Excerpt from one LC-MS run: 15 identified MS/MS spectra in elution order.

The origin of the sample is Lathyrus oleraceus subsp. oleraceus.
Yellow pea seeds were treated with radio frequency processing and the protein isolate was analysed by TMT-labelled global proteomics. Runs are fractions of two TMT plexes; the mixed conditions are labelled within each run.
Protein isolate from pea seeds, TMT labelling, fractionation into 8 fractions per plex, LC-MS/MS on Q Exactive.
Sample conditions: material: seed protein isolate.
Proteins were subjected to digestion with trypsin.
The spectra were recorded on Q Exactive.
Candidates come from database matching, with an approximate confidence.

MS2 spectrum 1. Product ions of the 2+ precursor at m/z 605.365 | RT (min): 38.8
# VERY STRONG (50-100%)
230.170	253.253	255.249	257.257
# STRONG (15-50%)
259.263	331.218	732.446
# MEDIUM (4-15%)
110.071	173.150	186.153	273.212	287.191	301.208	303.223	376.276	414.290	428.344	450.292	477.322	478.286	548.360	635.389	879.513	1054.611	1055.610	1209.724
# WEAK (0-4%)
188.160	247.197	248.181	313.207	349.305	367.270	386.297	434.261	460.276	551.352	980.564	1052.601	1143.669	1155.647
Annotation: 376.276 is y1; 477.322 is y2; 548.360 is y3; 635.389 is y4; 732.446 is y5; 879.513 is y6; 331.218 is b1; 478.286 is b2; 460.276 is b2-H2O; 303.223 is a1; 450.292 is a2; 1209.724 is precursor; 230.170 is cleaved tag
Plausible peptides:
1. [+229.1629]-TFPSATK[+229.1629] (almost certain)
Chemical formula: C50[13C]8H94N10[15N]2O15; Bond coverage: 6 of 6; Protein's organism: Pisum sativum; Precursor neutral mass: 1208.715 Da

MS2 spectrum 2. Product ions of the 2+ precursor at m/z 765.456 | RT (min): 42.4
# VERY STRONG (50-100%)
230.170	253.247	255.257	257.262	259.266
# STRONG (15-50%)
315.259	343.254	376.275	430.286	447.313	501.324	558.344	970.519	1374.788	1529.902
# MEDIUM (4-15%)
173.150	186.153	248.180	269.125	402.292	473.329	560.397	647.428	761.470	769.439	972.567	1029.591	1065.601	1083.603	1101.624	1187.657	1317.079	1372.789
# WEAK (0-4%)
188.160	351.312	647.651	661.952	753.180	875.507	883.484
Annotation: 376.275 is y1; 447.313 is y2; 560.397 is y3; 647.428 is y4; 761.470 is y6; 875.507 is y7; 972.567 is y8; 1029.591 is y9; 1187.657 is y11; 343.254 is b1; 430.286 is b2; 501.324 is b3; 558.344 is b4; 769.439 is b6; 883.484 is b8; 970.519 is b9; 1083.603 is b10; 315.259 is a1; 402.292 is a2; 473.329 is a3; 1529.902 is precursor; 269.125 is int(GPN); 230.170 is cleaved tag
Plausible peptides:
1. [+229.1629]-LSAGPNGGSIAK[+229.1629] (almost certain)
Chemical formula: C61[13C]8H118N16[15N]2O20; Bond coverage: 10 of 11; Precursor neutral mass: 1528.897 Da

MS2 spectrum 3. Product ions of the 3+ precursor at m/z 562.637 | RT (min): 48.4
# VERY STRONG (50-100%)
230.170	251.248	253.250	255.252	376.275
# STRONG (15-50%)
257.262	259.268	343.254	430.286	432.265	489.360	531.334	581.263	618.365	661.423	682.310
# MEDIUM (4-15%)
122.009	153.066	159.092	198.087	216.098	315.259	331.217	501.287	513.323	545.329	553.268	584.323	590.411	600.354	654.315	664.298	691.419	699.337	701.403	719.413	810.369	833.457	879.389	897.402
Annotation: 376.275 is y1; 489.360 is y2; 590.411 is y3; 343.254 is b1; 430.286 is b2; 531.334 is b3; 618.365 is b4; 719.413 is b5; 833.457 is b6; 513.323 is b3-H2O; 600.354 is b4-H2O; 701.403 is b5-H2O; 315.259 is a1; 691.419 is a5; 230.170 is cleaved tag
Plausible peptides:
1. [+229.1629]-ISTSTNC[+45.9877]NTIK[+229.1629] (highly likely)
Precursor neutral mass: 1684.889 Da

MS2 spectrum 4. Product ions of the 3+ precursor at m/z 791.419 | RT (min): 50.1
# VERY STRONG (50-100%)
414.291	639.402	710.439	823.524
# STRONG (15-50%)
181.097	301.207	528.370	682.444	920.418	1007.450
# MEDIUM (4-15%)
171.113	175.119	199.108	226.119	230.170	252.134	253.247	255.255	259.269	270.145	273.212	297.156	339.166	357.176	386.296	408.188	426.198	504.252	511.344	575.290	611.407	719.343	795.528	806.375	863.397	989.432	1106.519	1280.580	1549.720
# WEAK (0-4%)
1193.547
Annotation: 175.119 is y1; 504.252 is y5; 575.290 is y6; 719.343 is y8; 806.375 is y9; 863.397 is y10; 920.418 is y11; 1007.450 is y12; 1106.519 is y13; 1193.547 is y14; 1280.580 is y15; 1549.720 is y18; 301.207 is b1; 414.291 is b2; 511.344 is b3; 639.402 is b4; 710.439 is b5; 823.524 is b6; 989.432 is y12-H2O; 273.212 is a1; 386.296 is a2; 611.407 is a4; 682.444 is a5; 795.528 is a6; 171.113 is int(PT-CO); 181.097 is int(PT-H2O); 199.108 is int(PT); 226.119 is int(PQ); 252.134 is int(PTA-H2O); 270.145 is int(PTA); 297.156 is int(PQA); 357.176 is int(PTAS); 230.170 is cleaved tag
Plausible peptides:
1. [+229.1629]-ALPQAIPTASSVSGGSGSAGTGNR (almost certain)
Chemical formula: C95[13C]4H167N30[15N]O36; Bond coverage: 17 of 23; Protein's organism: Pisum sativum; Precursor neutral mass: 2371.235 Da

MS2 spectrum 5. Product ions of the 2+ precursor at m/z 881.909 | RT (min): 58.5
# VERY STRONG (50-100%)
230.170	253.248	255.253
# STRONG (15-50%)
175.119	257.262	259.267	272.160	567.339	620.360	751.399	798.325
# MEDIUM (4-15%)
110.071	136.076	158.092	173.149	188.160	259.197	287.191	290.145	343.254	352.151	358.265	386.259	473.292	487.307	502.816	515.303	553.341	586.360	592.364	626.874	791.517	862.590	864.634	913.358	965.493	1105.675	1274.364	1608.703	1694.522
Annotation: 175.119 is y1; 798.325 is y7; 913.358 is y8; 287.191 is b1; 386.259 is b2; 473.292 is b3; 620.360 is b4; 751.399 is b5; 965.493 is b7; 158.092 is y1-NH3; 259.197 is a1; 358.265 is a2; 592.364 is a4; 230.170 is cleaved tag
Plausible peptides:
1. [+229.1629]-GVSFMVDNC[+45.9877]STTAR (highly likely)
Precursor neutral mass: 1761.803 Da

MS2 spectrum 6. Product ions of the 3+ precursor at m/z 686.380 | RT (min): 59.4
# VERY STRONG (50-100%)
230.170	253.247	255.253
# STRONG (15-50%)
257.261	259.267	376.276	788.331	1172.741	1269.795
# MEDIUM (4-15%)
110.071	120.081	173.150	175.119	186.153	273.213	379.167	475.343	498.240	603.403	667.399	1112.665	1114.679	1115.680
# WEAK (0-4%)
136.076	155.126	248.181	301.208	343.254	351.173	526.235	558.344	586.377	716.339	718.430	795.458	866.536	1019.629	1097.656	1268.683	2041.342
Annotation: 376.276 is y1; 475.343 is y2; 603.403 is y3; 718.430 is y4; 1172.741 is y6; 1269.795 is y7; 379.167 is b1; 526.235 is b2; 788.331 is b4; 586.377 is y3-NH3; 351.173 is a1; 498.240 is a2; 667.399 is int(DPPK[+229.1629]); 795.458 is int(PPK[+229.1629]DQ); 120.081 is F immonium; 230.170 is cleaved tag
Plausible peptides:
1. [+229.1629]-C[+45.9877]FFDPPK[+229.1629]DQVK[+229.1629] (highly likely)
Protein's organism: Pisum sativum; Precursor neutral mass: 2056.118 Da

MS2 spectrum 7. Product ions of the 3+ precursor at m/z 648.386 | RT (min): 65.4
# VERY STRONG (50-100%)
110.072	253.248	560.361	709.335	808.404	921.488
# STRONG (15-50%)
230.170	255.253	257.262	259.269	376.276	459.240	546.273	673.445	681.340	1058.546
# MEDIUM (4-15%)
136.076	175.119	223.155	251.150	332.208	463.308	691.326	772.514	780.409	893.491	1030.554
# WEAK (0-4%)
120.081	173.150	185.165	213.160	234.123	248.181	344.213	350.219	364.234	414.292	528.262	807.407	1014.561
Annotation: 376.276 is y1; 463.308 is y2; 560.361 is y3; 673.445 is y4; 772.514 is y5; 344.213 is b1; 459.240 is b2; 546.273 is b3; 709.335 is b4; 808.404 is b5; 921.488 is b6; 1058.546 is b7; 223.155 is y2-H2O²⁺; 528.262 is b3-H2O; 691.326 is b4-H2O; 681.340 is a4; 780.409 is a5; 893.491 is a6; 1030.554 is a7; 185.165 is int(VL-CO); 213.160 is int(VL); 251.150 is int(LH); 350.219 is int(VLH); 364.234 is int(LHL); 110.072 is H immonium; 136.076 is Y immonium; 230.170 is cleaved tag
Plausible peptides:
1. [+229.1629]-NDSYVLHLVLPSK[+229.1629] (almost certain)
Chemical formula: C84[13C]8H149N19[15N]2O24; Bond coverage: 12 of 12; Protein's organism: Pisum sativum; Precursor neutral mass: 1942.136 Da

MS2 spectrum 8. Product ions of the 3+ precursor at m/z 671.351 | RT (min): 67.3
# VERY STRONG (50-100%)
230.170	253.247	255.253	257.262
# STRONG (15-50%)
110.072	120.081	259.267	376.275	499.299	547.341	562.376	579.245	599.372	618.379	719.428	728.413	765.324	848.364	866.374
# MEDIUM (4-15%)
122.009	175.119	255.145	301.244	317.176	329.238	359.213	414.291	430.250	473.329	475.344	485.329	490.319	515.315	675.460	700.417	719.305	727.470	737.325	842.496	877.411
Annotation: 376.275 is y1; 490.319 is y2; 547.341 is y3; 618.379 is y4; 719.428 is y5; 359.213 is b1; 430.250 is b2; 579.245 is b3; 765.324 is b4; 866.374 is b5; 848.364 is b5-H2O; 230.170 is cleaved tag
Plausible peptides:
1. [+229.1629]-EAC[+45.9877]WTISNITAGNK[+229.1629] (highly likely)
Precursor neutral mass: 2011.031 Da

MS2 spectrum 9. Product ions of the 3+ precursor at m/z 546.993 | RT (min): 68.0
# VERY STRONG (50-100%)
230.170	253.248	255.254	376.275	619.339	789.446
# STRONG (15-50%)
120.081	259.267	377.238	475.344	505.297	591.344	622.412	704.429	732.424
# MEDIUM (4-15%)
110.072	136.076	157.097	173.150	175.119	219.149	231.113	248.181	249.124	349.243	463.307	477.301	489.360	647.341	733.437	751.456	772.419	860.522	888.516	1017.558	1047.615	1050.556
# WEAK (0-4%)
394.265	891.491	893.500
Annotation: 376.275 is y1; 475.344 is y2; 622.412 is y3; 751.456 is y4; 377.238 is b1; 505.297 is b2; 619.339 is b3; 732.424 is b4; 789.446 is b5; 888.516 is b6; 1017.558 is b7; 772.419 is b5-NH3; 349.243 is a1; 477.301 is a2; 591.344 is a3; 704.429 is a4; 860.522 is a6; 157.097 is int(GV); 120.081 is F immonium; 230.170 is cleaved tag
Plausible peptides:
1. [+229.1629]-FQNLGVEFVK[+229.1629] (almost certain)
Chemical formula: C72[13C]8H125N15[15N]2O19; Bond coverage: 9 of 9; Protein's organism: Pisum sativum; Precursor neutral mass: 1637.957 Da

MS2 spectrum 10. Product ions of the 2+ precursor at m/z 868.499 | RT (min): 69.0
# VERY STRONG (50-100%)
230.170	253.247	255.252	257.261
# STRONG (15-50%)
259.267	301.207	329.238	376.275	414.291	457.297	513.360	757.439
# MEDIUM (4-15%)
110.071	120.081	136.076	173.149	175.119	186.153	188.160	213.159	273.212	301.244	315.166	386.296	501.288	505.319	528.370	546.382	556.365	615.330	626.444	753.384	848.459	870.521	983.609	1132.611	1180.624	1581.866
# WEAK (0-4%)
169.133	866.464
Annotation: 376.275 is y1; 505.319 is y2; 753.384 is y4; 866.464 is y5; 1180.624 is y8; 329.238 is b1; 457.297 is b2; 556.365 is b3; 757.439 is b5; 870.521 is b6; 983.609 is b7; 1132.611 is b8; 848.459 is y5-H2O; 301.244 is a1; 528.370 is a3; 315.166 is int(QVS); 230.170 is cleaved tag
Plausible peptides:
1. [+229.1629]-VQVSNLIC[+45.9877]VEK[+229.1629] (highly likely)
Protein's organism: Pisum sativum; Precursor neutral mass: 1734.983 Da

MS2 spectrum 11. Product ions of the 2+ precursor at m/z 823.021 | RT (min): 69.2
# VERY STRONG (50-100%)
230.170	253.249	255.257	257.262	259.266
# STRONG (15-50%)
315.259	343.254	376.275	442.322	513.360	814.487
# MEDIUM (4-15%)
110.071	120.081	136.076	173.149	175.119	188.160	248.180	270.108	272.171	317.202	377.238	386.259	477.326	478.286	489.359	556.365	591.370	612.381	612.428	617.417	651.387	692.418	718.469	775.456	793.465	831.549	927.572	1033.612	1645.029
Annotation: 376.275 is y1; 489.359 is y2; 617.417 is y4; 718.469 is y5; 831.549 is y6; 1033.612 is y8; 343.254 is b1; 442.322 is b2; 513.360 is b3; 612.428 is b4; 814.487 is b6; 927.572 is b7; 315.259 is a1; 1645.029 is precursor; 230.170 is cleaved tag
Plausible peptides:
1. [+229.1629]-IVAVSDITGAIK[+229.1629] (almost certain)
Chemical formula: C69[13C]8H135N15[15N]2O21; Bond coverage: 9 of 11; Precursor neutral mass: 1644.027 Da

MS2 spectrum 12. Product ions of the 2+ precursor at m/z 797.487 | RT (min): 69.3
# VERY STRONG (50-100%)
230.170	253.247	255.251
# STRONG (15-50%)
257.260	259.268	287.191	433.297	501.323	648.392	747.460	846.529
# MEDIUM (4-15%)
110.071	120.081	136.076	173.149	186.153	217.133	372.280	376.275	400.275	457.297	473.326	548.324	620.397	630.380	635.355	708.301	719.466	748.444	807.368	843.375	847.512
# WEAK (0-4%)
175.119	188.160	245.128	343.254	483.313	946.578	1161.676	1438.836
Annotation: 376.275 is y1; 433.297 is y2; 548.324 is y3; 635.355 is y4; 748.444 is y5; 847.512 is y6; 946.578 is y7; 287.191 is b1; 400.275 is b2; 501.323 is b3; 648.392 is b4; 747.460 is b5; 846.529 is b6; 1161.676 is b9; 483.313 is b3-H2O; 630.380 is b4-H2O; 372.280 is a2; 473.326 is a3; 620.397 is a4; 719.466 is a5; 120.081 is F immonium; 230.170 is cleaved tag
Plausible peptides:
1. [+229.1629]-GLTFVVLSDGK[+229.1629] (almost certain)
Chemical formula: C68[13C]8H126N14[15N]2O20; Bond coverage: 10 of 10; Protein's organism: Pisum sativum; Precursor neutral mass: 1592.959 Da

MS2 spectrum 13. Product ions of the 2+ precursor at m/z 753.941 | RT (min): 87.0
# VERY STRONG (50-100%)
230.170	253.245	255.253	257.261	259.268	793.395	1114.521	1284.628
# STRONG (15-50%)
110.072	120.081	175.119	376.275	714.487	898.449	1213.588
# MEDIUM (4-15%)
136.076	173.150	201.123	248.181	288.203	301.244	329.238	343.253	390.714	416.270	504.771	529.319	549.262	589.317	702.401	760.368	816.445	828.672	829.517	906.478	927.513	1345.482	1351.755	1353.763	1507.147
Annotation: 175.119 is y1; 288.203 is y2; 714.487 is y6; 829.517 is y7; 329.238 is b1; 416.270 is b2; 793.395 is b5; 906.478 is b6; 927.513 is y8-NH3; 301.244 is a1; 120.081 is F immonium; 230.170 is cleaved tag
Plausible peptides:
1. [+229.1629]-VSFDDILTVLR (almost certain)
Chemical formula: C66[13C]4H116N15[15N]O20; Bond coverage: 7 of 10; Protein's organism: Pisum sativum; Precursor neutral mass: 1505.867 Da

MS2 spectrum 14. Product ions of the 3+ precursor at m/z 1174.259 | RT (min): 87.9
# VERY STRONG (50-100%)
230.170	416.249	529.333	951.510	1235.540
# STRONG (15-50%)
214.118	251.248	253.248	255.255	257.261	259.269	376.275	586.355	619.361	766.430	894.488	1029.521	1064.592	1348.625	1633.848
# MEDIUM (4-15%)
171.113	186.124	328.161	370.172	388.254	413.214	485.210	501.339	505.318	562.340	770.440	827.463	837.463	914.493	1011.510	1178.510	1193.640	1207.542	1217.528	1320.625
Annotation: 376.275 is y1; 505.318 is y2; 562.340 is y3; 619.361 is y4; 766.430 is y5; 837.463 is y6; 894.488 is y7; 951.510 is y8; 1064.592 is y9; 1193.640 is y10; 1633.848 is y15; 416.249 is b1; 529.333 is b2; 586.355 is b3; 770.440 is b5; 827.463 is b6; 914.493 is b7; 1029.521 is b8; 1178.510 is b9; 1235.540 is b10; 1348.625 is b11; 1011.510 is b8-H2O; 1217.528 is b10-H2O; 388.254 is a1; 501.339 is a2; 1207.542 is a10; 1320.625 is a11; 171.113 is int(IG); 186.124 is int(VN-CO); 214.118 is int(VN); 328.161 is int(NVN); 370.172 is int(PTNG); 230.170 is cleaved tag
Plausible peptides:
1. [+229.1629]-WIGPSGSDC[+45.9877]GIVNVNIPTNGAEIGGAFGGEK[+229.1629] (highly likely)
Precursor neutral mass: 3519.755 Da

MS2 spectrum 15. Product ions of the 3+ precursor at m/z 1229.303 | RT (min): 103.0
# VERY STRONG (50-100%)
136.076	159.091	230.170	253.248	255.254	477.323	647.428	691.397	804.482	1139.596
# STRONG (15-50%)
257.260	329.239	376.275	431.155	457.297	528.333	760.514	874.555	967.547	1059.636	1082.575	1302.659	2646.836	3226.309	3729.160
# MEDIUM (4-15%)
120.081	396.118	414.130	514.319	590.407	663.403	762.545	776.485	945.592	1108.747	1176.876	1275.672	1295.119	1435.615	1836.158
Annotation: 376.275 is y1; 477.323 is y2; 590.407 is y3; 647.428 is y4; 760.514 is y5; 874.555 is y6; 945.592 is y7; 1059.636 is y8; 329.239 is b1; 457.297 is b2; 528.333 is b3; 691.397 is b4; 804.482 is b5; 967.547 is b6; 1082.575 is b7; 1139.596 is b8; 1302.659 is b9; 663.403 is a4; 776.485 is a5; 431.155 is int(WED); 120.081 is F immonium; 136.076 is Y immonium; 159.091 is W immonium; 230.170 is cleaved tag
Plausible peptides:
1. [+229.1629]-VQAYLYDGYWEDIGTIEAFYNANLGITK[+229.1629] (almost certain)
Chemical formula: C167[13C]8H255N35[15N]2O50; Bond coverage: 17 of 27; Precursor neutral mass: 3684.887 Da